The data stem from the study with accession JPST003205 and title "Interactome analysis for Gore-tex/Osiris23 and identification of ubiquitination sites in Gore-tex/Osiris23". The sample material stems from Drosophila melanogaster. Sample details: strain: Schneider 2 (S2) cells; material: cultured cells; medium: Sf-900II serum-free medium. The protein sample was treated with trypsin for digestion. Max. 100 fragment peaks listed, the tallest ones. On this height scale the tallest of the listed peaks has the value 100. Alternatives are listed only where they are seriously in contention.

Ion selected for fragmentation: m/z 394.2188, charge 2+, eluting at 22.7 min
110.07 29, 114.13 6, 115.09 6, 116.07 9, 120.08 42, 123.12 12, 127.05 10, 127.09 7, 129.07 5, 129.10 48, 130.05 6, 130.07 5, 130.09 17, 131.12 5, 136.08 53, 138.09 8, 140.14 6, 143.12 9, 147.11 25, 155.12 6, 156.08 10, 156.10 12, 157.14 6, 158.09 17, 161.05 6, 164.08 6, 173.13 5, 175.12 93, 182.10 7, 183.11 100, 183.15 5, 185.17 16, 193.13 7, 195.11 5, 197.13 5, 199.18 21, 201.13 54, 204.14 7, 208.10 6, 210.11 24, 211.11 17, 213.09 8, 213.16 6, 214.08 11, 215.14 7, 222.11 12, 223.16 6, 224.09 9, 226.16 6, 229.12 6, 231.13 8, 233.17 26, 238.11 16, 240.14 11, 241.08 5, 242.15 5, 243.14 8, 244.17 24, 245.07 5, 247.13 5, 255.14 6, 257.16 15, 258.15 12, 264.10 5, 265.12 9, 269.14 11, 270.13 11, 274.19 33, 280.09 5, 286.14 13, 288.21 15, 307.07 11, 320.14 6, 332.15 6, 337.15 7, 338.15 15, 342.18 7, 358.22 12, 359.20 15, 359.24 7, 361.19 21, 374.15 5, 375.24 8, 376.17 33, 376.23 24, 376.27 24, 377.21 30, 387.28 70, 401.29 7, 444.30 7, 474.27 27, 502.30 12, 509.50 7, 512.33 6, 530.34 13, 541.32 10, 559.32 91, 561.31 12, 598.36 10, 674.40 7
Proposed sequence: EVGDLVR (confidence 0.95)
Mods: none
Mass error: -0.7 ppm
Matched intensity: 28%
Bond coverage: 5 of 6
Measured neutral mass: 786.423 Da
Order not fixed by the main ion series: E1-V2
What each peak is: 158.09: y1-NH3 | 175.12: y1 | 201.13: a2 | 211.11: b2-H2O | 229.12: b2 | 257.16: y2-NH3 | 258.15: a3 | 274.19: y2 | 286.14: b3 | 387.28: y3 | 502.30: y4 | 541.32: y5-H2O | 559.32: y5